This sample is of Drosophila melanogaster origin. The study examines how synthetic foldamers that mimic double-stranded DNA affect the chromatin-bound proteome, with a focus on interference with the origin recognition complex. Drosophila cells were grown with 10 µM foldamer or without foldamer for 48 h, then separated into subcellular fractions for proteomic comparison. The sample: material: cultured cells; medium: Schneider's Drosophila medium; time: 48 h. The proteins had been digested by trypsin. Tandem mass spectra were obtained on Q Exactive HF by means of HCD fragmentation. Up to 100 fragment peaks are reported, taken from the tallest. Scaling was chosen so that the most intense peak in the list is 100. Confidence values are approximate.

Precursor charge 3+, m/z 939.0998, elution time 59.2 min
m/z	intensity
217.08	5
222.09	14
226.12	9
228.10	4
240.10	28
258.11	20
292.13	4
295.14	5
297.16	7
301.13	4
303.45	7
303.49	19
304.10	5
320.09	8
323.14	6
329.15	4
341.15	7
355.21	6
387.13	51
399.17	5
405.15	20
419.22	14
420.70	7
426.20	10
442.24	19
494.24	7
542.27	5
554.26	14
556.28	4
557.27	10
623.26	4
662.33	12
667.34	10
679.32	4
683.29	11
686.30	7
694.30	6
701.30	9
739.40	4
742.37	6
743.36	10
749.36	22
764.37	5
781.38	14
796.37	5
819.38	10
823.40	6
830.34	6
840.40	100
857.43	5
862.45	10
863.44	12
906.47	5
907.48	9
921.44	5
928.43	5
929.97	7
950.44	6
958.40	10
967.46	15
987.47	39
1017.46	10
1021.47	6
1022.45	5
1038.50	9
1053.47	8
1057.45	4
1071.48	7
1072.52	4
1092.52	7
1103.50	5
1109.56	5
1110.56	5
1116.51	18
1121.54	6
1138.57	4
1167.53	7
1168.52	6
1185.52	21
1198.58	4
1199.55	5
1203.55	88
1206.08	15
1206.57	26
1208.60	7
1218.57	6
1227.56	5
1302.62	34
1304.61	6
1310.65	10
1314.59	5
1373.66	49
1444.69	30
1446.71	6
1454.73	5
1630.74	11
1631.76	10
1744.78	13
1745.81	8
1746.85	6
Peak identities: internal SE at 217.08; internal PQ at 226.12; b2-H2O at 240.10; b2 at 258.11; internal PQA at 297.16; internal NW at 301.13; b3-CH4SO at 341.15; y3 at 355.21; b3-H2O at 387.13; internal PWD at 399.17; b3 at 405.15; y7^2+ at 420.70; internal PQAE at 426.20; y4 at 442.24; y8^2+ at 494.24; internal PQAEQ at 554.26; y5 at 557.27; internal PWDSH at 623.26; internal PQAEQL at 667.34; b6-H2O at 683.29; b6 at 701.30; b7 at 830.34; y7 at 840.40; b8 at 958.40; y8 at 987.47; b9-H2O at 1053.47; b9 at 1071.48; y9 at 1116.51; b10 at 1185.52; y10 at 1203.55; y21^2+ at 1206.08; y21^2+ 13C at 1206.57; y11 at 1302.62; y12 at 1373.66; y13 at 1444.69
Potential peptides:
1. EQM[Oxidation]PQAEQLNWAAVSEFPWDSHAK: near certain
Formula: C125H179N33O40S; Monoisotopic mass: 2814.2708 Da; Mass error: +2.4 ppm; Explained intensity: 60%; Cleavages seen: 17 of 23; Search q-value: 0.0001; Residues the ladder does not order: E1-Q2, P4-A6, P18-W19, H22-K24